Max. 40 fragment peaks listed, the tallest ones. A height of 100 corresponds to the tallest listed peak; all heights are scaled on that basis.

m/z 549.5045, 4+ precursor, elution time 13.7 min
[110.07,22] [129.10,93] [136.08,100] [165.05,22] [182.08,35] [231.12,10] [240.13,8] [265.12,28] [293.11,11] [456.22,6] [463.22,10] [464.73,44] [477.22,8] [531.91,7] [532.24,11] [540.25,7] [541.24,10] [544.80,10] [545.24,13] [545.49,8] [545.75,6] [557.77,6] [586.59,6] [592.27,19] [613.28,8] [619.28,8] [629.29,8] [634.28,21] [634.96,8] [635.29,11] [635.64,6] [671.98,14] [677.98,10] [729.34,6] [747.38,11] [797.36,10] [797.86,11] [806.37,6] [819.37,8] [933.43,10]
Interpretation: YEKHGNSHQGEPRDYSKY, almost certain, 99%
Formula: C95H135N29O32; Theoretical neutral mass: 2193.9828 Da; Precursor error: +2.8 ppm; Matched intensity: 66%; Bonds covered: 10 of 17; Protein: Keratin, type I cytoskeletal 10 (KRT10, P13645); Residues: 182-199; Taxon: Homo sapiens; Precursor neutral mass: 2193.989 Da
Peak annotations: H immonium 110.07, Y immonium 136.08, y1+ 182.08, a2+ 265.12, b2+ 293.11, y7-NH3++ 456.22, y7++ 464.73, b8++ 477.22, b9-H2O++ 532.24, b4-H2O+ 540.25, b9++ 541.24, prec-NH3++++ 545.24, prec-NH3++++ isotope 545.49, y9++ 557.77, y15+++ 592.27, y10-NH3++ 613.28, int. PRDYS 619.28, b16+++ 629.29, b11++ 634.28, y16+++ 634.96, b17+++ 671.98, y17+++ 677.98, b6+ 729.34, int. PRDYSK 747.38, y14++ 819.37

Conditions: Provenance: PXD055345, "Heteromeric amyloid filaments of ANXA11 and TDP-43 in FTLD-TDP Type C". Source organism: Homo sapiens. Sarkosyl-insoluble filaments were extracted from cortex of individuals with FTLD-TDP Type C and analysed by chymotryptic peptide mass spectrometry. The aim was to identify the proteins that make up the filaments, including ANXA11 together with TDP-43. Runs are STAGE-tip peptide fractions from two individuals. Cleavage enzyme: chymotrypsin. Mass spectrometer: Q Exactive Plus. Fragmentation method: HCD.